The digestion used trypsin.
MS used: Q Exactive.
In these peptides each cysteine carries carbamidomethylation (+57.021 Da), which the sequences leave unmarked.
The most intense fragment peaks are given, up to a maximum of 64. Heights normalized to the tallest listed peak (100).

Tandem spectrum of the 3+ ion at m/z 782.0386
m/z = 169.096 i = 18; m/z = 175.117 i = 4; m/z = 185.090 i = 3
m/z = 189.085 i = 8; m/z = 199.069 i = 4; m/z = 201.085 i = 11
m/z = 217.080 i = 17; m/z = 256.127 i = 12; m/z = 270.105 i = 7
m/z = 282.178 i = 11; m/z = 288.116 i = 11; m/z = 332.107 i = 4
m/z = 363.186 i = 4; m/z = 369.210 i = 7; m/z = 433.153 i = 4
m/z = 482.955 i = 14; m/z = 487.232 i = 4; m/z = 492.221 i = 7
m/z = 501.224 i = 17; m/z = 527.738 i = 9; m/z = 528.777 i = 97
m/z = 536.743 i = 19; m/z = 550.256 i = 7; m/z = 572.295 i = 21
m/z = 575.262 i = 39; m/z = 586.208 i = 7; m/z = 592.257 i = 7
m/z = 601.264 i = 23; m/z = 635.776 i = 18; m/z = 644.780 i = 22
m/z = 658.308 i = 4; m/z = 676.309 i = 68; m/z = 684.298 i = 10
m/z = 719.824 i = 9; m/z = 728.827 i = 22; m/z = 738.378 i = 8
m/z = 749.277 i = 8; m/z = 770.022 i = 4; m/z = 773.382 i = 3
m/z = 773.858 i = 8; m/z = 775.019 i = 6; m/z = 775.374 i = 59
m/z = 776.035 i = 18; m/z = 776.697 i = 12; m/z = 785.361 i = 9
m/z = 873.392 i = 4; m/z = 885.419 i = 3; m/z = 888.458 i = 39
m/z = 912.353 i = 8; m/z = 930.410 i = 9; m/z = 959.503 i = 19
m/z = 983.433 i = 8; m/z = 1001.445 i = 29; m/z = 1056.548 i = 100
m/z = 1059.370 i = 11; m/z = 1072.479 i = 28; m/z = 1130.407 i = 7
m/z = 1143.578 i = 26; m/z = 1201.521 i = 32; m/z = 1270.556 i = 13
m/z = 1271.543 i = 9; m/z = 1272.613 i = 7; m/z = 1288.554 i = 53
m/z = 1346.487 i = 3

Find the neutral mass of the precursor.
Multiplying (m/z − 1.00728) by 3 gives a neutral mass of 2343.094 Da.

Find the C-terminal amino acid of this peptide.
Lysine (K)

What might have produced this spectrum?
ELEREESGAAESPALVTPDSEK
Assignment confidence: confident, 99%

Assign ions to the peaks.
363.186 → y3 +SEK
575.262 → y5 +PD
676.309 → y6 +T
775.374 → y7 +V
888.458 → y8 +L
959.503 → y9 +A
1056.548 → y10 +P
528.777 → y10++
1143.578 → y11 +S
572.295 → y11++
1272.613 → y12 +E
873.392 → b7
930.410 → b8 +G
1001.445 → b9 +A
501.224 → b9++
1072.479 → b10 +A
536.743 → b10++
1201.521 → b11 +E
601.264 → b11++
1288.554 → b12 +S
644.780 → b12++
728.827 → b14++ +PA
785.361 → b15++ +L
885.419 → b17++ +VT
256.127 → b4-NH3++
983.433 → b9-H2O
492.221 → b9-H2O++
527.738 → b10-H2O++
592.257 → b11-H2O++
635.776 → b12-H2O++
684.298 → b13-H2O++
719.824 → b14-H2O++
776.035 → parent-H2O+++
169.096 → internal-PA
185.090 → internal-SP
189.085 → internal-ES-CO
199.069 → internal-ES-H2O
201.085 → internal-AE
217.080 → internal-ES
270.105 → internal-AES-H2O
282.178 → internal-PAL
288.116 → internal-AES
332.107 → internal-DSE
369.210 → internal-SPAL